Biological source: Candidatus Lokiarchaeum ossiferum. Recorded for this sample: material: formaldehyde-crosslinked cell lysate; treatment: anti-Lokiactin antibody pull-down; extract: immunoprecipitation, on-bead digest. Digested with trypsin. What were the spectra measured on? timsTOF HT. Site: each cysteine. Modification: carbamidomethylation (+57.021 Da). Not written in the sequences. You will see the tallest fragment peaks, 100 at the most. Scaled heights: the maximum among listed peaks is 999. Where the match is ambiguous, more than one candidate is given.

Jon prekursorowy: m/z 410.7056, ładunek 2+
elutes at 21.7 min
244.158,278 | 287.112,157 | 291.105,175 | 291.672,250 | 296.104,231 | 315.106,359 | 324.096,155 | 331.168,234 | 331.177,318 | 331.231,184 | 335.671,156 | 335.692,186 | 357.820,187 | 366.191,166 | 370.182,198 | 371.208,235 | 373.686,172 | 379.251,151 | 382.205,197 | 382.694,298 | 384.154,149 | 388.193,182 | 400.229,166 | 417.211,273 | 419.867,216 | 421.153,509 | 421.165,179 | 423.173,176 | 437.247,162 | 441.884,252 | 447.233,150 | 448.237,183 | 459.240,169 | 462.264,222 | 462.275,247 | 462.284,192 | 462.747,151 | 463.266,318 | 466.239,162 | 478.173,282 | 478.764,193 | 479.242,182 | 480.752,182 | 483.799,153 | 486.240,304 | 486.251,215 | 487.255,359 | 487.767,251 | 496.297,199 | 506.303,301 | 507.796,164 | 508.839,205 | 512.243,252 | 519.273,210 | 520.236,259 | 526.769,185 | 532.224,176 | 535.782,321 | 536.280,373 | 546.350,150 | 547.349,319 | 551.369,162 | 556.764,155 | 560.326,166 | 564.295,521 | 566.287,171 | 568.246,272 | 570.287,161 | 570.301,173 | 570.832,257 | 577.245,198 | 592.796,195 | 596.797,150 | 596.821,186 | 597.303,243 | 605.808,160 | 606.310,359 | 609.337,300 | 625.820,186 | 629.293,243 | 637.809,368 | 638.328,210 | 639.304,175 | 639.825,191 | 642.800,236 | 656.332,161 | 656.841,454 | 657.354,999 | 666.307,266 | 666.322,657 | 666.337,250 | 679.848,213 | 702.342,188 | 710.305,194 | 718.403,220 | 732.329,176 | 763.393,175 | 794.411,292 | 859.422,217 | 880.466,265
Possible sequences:
1) GPCYVPK | 0.90
Modifications: only the fixed ones
Monoisotopic mass: 819.3949 Da
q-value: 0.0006
Protein match: Small ribosomal subunit protein eS6 (rps6e, A0ABY6HRG8)
Position in protein: 88-94
Species: Candidatus Lokiarchaeum
Measured neutral mass: 819.397 Da
Order not fixed by the main ion series: P6-K7
Annotated peaks: 506.303 is y4, 666.322 is y5, 763.393 is y6, 478.173 is b4, 577.245 is b5, 373.686 is y6-NH3^2, 287.112 is a3